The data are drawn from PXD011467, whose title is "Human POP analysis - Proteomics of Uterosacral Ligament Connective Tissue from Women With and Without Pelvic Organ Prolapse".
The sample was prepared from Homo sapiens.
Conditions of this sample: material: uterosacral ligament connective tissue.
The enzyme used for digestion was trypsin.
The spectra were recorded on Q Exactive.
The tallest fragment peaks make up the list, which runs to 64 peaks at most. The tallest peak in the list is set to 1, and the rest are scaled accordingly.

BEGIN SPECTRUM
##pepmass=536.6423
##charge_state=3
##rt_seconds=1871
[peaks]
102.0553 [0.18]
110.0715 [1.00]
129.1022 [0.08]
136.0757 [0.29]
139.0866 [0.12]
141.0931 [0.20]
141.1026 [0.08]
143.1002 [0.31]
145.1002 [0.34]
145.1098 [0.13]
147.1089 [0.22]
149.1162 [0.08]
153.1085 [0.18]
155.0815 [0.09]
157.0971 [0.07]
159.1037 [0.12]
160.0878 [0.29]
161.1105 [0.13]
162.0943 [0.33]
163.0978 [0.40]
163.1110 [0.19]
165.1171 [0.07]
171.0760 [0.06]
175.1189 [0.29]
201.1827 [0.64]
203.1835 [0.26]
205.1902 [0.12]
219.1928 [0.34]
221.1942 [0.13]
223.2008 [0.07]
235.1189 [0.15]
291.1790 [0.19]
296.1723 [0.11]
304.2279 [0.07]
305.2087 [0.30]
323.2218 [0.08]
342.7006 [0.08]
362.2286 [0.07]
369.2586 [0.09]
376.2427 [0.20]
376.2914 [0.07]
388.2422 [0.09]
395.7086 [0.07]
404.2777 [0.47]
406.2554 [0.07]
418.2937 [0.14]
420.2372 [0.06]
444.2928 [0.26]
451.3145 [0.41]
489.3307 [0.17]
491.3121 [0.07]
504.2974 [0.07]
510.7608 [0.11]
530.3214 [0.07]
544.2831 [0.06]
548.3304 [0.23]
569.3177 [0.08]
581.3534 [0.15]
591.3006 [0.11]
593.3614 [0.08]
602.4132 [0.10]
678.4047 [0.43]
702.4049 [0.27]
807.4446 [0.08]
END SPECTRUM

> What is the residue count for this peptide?
13 residues.

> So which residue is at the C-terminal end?
Residue: arginine (R).

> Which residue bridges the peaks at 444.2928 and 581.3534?
The peaks are 137.0606 apart, matching histidine (H) with residue mass 137.0589.

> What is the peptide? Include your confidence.
1. (itraq8)-VSGPGVEPHGVLR - 99%

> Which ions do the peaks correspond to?
| m/z | ion |
|---|---|
| 175.12 | y1 |
| 444.29 | y4 |
| 581.35 | y5 |
| 291.18 | y5²⁺ |
| 678.40 | y6 |
| 807.44 | y7 |
| 404.28 | b1 |
| 491.31 | b2 |
| 548.33 | b3 |
| 702.40 | b5 |
| 369.26 | y3-H2O |
| 395.71 | y7-NH3²⁺ |
| 530.32 | b3-H2O |
| 102.06 | immonium E |
| 110.07 | immonium H |

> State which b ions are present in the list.
b1, b2, b3 and b5.

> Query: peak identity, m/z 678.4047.
Ion: y6. m/z: 678.4047. Corresponds to the last 6 residues (PHGVLR), charge 1+.